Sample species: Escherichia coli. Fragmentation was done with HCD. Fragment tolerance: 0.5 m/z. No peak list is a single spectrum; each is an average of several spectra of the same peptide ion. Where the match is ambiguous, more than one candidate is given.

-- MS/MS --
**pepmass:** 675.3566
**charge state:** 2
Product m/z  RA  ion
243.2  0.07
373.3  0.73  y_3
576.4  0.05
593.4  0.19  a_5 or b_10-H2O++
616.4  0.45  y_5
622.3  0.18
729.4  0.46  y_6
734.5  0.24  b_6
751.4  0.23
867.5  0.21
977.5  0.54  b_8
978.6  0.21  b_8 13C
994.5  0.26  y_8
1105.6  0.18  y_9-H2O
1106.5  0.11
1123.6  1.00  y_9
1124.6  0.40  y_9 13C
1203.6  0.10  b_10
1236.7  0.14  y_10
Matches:
1. IIEQHINEPEK, firm, 99%
Modifications: none; Theoretical neutral mass: 1348.6987 Da; Explained intensity: 85%; From protein: Tryptophan synthase alpha chain (trpA, P0A877); Protein's organism: Escherichia coli; Order taken from the database: Q4-H5, N7-E8, P9-E10